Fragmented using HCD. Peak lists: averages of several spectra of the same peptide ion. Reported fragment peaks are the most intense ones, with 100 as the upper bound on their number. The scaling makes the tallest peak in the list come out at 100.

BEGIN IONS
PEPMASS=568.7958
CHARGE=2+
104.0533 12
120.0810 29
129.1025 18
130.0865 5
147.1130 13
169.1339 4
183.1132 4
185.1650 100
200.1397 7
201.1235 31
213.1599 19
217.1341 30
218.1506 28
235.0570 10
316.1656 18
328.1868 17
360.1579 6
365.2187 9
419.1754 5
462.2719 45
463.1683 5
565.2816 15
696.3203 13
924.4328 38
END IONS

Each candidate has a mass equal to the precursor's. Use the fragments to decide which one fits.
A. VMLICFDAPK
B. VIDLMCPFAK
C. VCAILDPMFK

It is B, VIDLMCPFAK. The matched b and y ions number 1 for A, 9 for B and 1 for C.

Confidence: 0.99
Peak assignments: y1 = 147.1130 | y2 = 218.1506 | y3 = 365.2187 | y4 = 462.2719 | y5 = 565.2816 | y6 = 696.3203 | y8 = 924.4328 | b2 = 213.1599 | b3 = 328.1868 | y1-H2O = 129.1025 | y1-NH3 = 130.0865 | y2-H2O = 200.1397 | y2-NH3 = 201.1235 | a2 = 185.1650 | internal-MC = 235.0570 | internal-PFA = 316.1656 | internal-DLM = 360.1579 | internal-CPFA = 419.1754 | internal-DLMC = 463.1683 | Imm-M = 104.0533 | Imm-F = 120.0810